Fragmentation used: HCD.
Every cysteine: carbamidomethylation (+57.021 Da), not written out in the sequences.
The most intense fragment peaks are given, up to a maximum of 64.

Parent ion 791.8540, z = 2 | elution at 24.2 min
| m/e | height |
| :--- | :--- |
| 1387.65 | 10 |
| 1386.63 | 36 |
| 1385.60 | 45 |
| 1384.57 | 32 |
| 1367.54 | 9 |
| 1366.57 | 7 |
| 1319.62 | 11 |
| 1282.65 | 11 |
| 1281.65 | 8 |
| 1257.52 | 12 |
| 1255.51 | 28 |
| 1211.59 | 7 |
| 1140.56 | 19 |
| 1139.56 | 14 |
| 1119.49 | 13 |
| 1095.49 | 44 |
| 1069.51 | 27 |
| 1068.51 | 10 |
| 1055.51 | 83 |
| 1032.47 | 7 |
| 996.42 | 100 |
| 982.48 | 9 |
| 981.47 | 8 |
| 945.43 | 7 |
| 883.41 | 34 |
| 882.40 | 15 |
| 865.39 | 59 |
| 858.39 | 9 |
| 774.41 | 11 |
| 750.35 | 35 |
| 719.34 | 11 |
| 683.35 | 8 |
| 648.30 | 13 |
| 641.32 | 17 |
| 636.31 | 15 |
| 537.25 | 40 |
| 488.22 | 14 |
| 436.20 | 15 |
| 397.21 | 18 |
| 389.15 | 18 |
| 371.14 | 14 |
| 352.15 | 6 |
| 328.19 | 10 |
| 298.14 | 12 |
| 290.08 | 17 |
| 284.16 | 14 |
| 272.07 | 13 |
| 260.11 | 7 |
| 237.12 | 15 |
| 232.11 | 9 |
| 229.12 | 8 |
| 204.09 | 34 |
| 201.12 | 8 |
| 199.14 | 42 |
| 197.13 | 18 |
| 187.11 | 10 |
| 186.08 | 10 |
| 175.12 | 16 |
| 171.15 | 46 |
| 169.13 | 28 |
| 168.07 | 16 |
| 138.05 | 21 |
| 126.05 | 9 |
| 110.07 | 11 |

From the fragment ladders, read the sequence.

In neutral form, the 2+ precursor at m/z 791.8540 has a mass of 1581.693 Da.

Start at 19.018 (water plus a proton) and follow the y series from the C-terminus:
y1 175.12: +156.10 = R
y3 436.20: +261.08 = a gap that could be C(+57.02) + T, or M(+15.99) + N
y4 537.25: +101.05 = T
y5 636.31: +99.06 = V
y6 750.35: +114.04 = N
y7 865.39: +115.04 = possibly D
y8 996.42: +131.03 = M
y9 1095.49: +99.07 = V
y10 1255.51: +160.02 = C(+57.02)
y11 1384.57: +129.06 = E
Step from the last y ion to MH+: 198.13 = possibly V + V

b series (read from the N-terminus; start 1.007, a proton):
b2 199.14: +198.13 = possibly V + V
b3 328.19: +129.05 = E
b4 488.22: +160.03 = C(+57.02)

These singly charged ions give only part of the sequence: [gap 198.13]ECVM[gap 115.04]NVT[gap 261.08]R.

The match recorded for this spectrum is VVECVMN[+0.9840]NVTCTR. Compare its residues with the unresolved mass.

VV weighs 198.137, for the gap of 198.13.
N[+0.9840] weighs 115.027, for the gap of 115.04.
C[+57.0215]T weighs 261.078, for the gap of 261.08.
The whole peptide comes to 1581.695 Da, against 1581.693 measured.

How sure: 0.98
Ions assigned:
a2 171.15
y1 175.12
b2 199.14
b3 328.19
internal VEC-H2O 371.14
internal VEC 389.15
y3 436.20
b4 488.22
y4 537.25
y5 636.31
y6 750.35
y7 865.39
y8 996.42
y9 1095.49
y10 1255.51
y11-NH3 1367.54
y11 1384.57